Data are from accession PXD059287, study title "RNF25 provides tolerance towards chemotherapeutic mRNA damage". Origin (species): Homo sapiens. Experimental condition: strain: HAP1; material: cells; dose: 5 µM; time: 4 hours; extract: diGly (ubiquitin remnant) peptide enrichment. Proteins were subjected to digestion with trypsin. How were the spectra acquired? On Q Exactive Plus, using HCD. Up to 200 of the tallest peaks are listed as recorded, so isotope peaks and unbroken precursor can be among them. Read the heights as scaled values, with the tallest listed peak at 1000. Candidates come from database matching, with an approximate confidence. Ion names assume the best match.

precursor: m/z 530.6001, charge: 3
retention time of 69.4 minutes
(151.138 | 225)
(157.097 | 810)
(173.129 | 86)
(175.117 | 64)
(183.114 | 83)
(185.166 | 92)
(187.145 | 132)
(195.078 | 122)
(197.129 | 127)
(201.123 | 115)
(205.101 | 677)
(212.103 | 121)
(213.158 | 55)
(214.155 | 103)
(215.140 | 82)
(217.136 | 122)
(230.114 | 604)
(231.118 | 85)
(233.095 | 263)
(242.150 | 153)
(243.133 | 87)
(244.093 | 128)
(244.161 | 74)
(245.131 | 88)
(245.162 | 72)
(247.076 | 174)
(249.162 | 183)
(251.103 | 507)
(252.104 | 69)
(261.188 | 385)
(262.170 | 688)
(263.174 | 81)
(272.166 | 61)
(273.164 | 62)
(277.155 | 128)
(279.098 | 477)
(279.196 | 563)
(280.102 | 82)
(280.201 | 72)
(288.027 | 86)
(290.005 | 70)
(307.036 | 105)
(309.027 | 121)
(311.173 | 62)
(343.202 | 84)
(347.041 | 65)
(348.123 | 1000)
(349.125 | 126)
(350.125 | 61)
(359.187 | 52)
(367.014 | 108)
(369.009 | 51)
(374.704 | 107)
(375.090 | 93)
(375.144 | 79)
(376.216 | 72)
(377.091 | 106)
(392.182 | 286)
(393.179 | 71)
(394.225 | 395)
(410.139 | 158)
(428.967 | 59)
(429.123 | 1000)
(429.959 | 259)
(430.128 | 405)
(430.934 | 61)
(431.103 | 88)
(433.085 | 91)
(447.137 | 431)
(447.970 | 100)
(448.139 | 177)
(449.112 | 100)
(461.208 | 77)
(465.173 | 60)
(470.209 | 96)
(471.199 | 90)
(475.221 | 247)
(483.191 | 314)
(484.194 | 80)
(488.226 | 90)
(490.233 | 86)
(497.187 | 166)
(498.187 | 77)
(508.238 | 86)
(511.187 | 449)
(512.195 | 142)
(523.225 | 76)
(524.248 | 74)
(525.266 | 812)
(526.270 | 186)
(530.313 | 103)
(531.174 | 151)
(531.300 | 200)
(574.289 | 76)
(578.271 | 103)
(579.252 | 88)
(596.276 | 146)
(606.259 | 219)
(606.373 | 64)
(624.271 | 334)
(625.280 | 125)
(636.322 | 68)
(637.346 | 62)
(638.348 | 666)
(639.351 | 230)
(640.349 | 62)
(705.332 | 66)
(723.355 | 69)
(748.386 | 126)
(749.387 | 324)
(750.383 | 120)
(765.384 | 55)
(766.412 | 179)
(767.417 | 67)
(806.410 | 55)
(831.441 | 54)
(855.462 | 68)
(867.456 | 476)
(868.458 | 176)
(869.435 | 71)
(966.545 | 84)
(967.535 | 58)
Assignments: 348.12: b3; 525.27: y4; 262.17: y2-NH3; 205.10: a2; 638.35: y5; 230.11: internal TQ; 279.20: y2; 251.10: internal DY-CO; 279.10: internal DY; 867.46: y7; 511.19: b4; 394.23: y3; 261.19: y2-H2O; 624.27: b5; 749.39: y6-NH3; 483.19: a4; 392.18: internal DYL; 233.10: b2; 639.35: y5 iso1; 151.14: y1; 606.26: b5-H2O; 526.27: y4 iso1; 249.16: internal YL-CO; 766.41: y6; 868.46: y7 iso1; 247.08: internal MD; 410.14: internal MDY; 242.15: internal QI; 596.28: a5; 512.20: b4 iso1; 244.09: internal DQ; 277.16: internal YL; 349.13: b3 iso1; 217.14: internal IM-CO; 212.10: internal TQ-H2O; 201.12: internal VT; 374.70: y6-H2O 2+; 214.16: internal QI-CO; 245.13: internal IM; 173.13: internal VT-CO; 508.24: y4-NH3; 231.12: internal TQ iso1; 183.11: internal VT-H2O; 280.10: internal DY iso1; 263.17: y2-NH3 iso1; 484.19: a4 iso1; 523.23: internal MDYL; 376.22: y3-H2O; 280.20: y2 iso1; 252.10: internal DY-CO iso1; 767.42: y6 iso1; 705.33: b6-H2O; 640.35: y5 iso2; 350.13: b3 iso2
Suggested sequence: TMDYLVTQIMDQK(+4), probability 99%
PTMs: a SILAC label on K13 | Mass error: +0.4 ppm | Matched intensity: 61% | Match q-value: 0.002 | Protein's organism: Homo sapiens | Order taken from the database: T1-M2